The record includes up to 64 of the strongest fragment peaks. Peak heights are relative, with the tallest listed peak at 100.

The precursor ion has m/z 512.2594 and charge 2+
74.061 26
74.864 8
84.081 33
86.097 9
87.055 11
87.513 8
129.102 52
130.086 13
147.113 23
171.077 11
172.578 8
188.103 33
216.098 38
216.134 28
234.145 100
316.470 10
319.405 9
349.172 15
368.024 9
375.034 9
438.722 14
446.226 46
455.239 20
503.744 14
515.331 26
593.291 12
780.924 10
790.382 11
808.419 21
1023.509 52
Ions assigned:
- y1, 147.113
- y2, 234.145
- y3, 349.172
- y4, 446.226
- y5, 593.291
- y7, 808.419
- y8++, 455.239
- b2, 216.098
- b7, 790.382
- y1-H2O, 129.102
- y1-NH3, 130.086
- y2-H2O, 216.134
- a1, 87.055
- a2, 188.103
- precursor-NH3++, 503.744
- precursor, 1023.509
- Imm-T, 74.061
- Imm-K-NH3, 84.081
Possible peptides:
#1 NTSKFPN(deam)SK, 99%
PTMs: deamidation on N7 | Molecular formula: C44H70N12O16 | Theoretical neutral mass: 1022.5033 Da | Bond coverage: 7 of 8 | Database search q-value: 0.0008 | Protein match: PKD domain containing protein (Fjoh_1123, A5FKW5) | Stretches of unproven order: S3-K4

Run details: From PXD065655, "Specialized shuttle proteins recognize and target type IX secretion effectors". The sample analysed here came from Flavobacterium johnsoniae. The study asks which PorP/SprF-like shuttle proteins recognize Type B C-terminal domains (CTDs) of type IX secretion substrates in Flavobacterium johnsoniae. Strains producing sfGFP fused to various CTDs, or periplasmic sfGFP as a control, were cross-linked and anti-GFP pull-downs were analysed by label-free quantitative proteomics, with three biological replicates each injected three times. Sample details: strain: CJ1827 (streptomycin-resistant derivative of ATCC 17061); material: cell lysate; medium: Casitone Yeast Extract (CYE); extract: anti-GFP co-immunoprecipitation after DSSO cross-linking. Digest: trypsin. The measurements were made on Q Exactive Plus. Multiply charged fragments may be listed at their singly charged m/z, since the data were charge-deconvoluted.